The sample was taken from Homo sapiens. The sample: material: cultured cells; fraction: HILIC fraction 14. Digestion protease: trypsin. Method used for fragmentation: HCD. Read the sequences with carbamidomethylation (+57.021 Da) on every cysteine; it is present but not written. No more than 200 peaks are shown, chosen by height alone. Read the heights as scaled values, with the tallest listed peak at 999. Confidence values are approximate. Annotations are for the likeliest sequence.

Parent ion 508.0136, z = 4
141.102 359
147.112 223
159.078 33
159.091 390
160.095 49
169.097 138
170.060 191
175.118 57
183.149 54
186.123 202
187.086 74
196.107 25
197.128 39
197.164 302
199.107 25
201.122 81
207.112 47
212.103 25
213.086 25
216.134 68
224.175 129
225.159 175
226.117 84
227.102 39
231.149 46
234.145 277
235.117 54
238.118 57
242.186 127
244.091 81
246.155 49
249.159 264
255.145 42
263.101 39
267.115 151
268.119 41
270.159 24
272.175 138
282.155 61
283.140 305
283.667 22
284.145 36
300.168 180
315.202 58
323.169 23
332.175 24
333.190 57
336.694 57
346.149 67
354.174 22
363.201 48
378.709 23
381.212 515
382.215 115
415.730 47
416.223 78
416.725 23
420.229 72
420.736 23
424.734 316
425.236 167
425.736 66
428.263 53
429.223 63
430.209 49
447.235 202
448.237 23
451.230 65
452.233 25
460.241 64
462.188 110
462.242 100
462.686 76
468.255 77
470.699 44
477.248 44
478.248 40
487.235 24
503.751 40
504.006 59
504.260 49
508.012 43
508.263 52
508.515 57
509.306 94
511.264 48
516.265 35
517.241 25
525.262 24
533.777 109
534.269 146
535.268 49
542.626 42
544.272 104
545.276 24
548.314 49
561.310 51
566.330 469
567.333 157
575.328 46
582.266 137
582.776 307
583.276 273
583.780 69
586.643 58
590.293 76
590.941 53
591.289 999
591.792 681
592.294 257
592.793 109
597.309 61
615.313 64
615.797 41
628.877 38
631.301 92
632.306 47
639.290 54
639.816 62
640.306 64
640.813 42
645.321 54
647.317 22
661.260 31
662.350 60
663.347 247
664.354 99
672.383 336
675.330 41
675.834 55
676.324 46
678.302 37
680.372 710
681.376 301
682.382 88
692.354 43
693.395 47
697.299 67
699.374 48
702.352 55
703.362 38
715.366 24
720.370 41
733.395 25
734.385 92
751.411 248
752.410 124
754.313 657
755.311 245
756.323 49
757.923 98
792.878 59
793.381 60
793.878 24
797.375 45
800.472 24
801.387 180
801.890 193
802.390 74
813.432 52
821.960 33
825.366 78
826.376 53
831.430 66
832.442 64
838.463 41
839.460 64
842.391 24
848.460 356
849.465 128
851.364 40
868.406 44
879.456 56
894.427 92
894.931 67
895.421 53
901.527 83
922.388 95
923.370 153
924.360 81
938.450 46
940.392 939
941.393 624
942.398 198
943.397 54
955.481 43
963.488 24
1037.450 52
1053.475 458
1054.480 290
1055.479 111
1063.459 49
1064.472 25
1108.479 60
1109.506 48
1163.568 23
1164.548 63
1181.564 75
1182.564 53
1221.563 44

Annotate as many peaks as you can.
int PA-CO	141.102
y1+	147.112
W immonium	159.091
W immonium iso1	160.095
int PA	169.097
int GK	186.123
int DP	213.086
y2-H2O+	216.134
b2-H2O+	224.175
b2-NH3+	225.159
y2+	234.145
b2+	242.186
y4-H2O++	246.155
int FD	263.101
int LW-CO	272.175
int PAN	283.140
y5++	283.667
int PAN iso1	284.145
int LW	300.168
y6-NH3++	332.175
int GKF	333.190
y3-H2O+	363.201
b6++	378.709
y3+	381.212
y3+ iso1	382.215
y8-H2O++	415.730
y8-NH3++	416.223
y8-NH3++ iso1	416.725
y8++	424.734
y8++ iso1	425.236
y8++ iso2	425.736
b3+	428.263
int NGKF	447.235
int NGKF iso1	448.237
b7++	460.241
b4-NH3+	468.255
y12+++	477.248
precursor-NH3++++	503.751
precursor-NH3++++ iso1	504.006
precursor-NH3++++ iso2	504.260
precursor++++	508.012
precursor++++ iso1	508.263
precursor++++ iso2	508.515
b8-NH3++	525.262
b8++	533.777
y5-H2O+	548.314
y5+	566.330
y5+ iso1	567.333
int DRYF	582.266
b9-NH3++	582.776
b9-NH3++ iso1	583.276
b9-NH3++ iso2	583.780
b9++	591.289
b9++ iso1	591.792
b9++ iso2	592.294
b9++ iso3	592.793
b10-NH3++	631.301
b10++	639.816
y6-NH3+	663.347
y6-NH3+ iso1	664.354
b11++	675.330
b11++ iso1	675.834
y6+	680.372
y6+ iso1	681.376
y6+ iso2	682.382
y12++	715.366
y7-H2O+	733.395
y7-NH3+	734.385
y7+	751.411
y7+ iso1	752.410
y14-NH3++	792.878
y14-NH3++ iso1	793.381
y14-NH3++ iso2	793.878
y14++	801.387
y14++ iso1	801.890
y14++ iso2	802.390
y8-NH3+	831.430
y8+	848.460
y8+ iso1	849.465
y15++	894.427
y15++ iso1	894.931
y9+	963.488
b9-H2O+	1163.568
b9-NH3+	1164.548
b9+	1181.564
b9+ iso1	1182.564

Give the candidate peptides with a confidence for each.
KLWGDRYFDPANGKFSK - 99%

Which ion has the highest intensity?
The peak at m/z 591.289 is assigned to b9++, which represents the first 9 residues (KLWGDRYFD), charge 2+.